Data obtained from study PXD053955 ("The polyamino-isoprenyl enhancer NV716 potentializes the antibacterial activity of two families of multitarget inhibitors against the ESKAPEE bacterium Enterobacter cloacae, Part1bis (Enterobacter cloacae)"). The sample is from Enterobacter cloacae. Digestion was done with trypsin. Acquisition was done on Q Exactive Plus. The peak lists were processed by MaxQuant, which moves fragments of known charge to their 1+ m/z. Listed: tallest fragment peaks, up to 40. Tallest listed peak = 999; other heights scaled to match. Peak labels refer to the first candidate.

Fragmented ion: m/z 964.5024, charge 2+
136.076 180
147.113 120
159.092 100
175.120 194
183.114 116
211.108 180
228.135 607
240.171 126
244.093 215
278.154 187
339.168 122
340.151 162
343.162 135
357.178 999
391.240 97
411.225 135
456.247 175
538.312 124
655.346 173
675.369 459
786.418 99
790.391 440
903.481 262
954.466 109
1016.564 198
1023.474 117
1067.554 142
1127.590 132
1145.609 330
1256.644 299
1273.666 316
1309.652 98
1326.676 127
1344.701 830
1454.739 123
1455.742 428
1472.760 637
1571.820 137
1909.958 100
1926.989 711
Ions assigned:
147.113  y1 +K
278.154  y2 +M
391.240  y3 +I
538.312  y4 +F
675.369  y5 +H
790.391  y6 +D
903.481  y7 +I
1016.564  y8 +L
1145.609  y9 +E
1273.666  y10 +Q
1344.701  y11 +A
1472.760  y12 +Q
1571.820  y13 +V
786.418  y13++
228.135  b2 +LN
357.178  b3 +E
456.247  b4 +V
655.346  b6 +QA
1127.590  y9-H2O
1256.644  y10-NH3
1326.676  y11-H2O
1454.739  y12-H2O
1455.742  y12-NH3
211.108  b2-NH3
339.168  b3-H2O
340.151  b3-NH3
244.093  int NE
343.162  int NEV
Call: LNEVQAQELIDHFIMK (secure)
Formula: C86H138N22O26S; Precursor error: +1.5 ppm; Explained intensity: 79%; Bond coverage: 14 of 15; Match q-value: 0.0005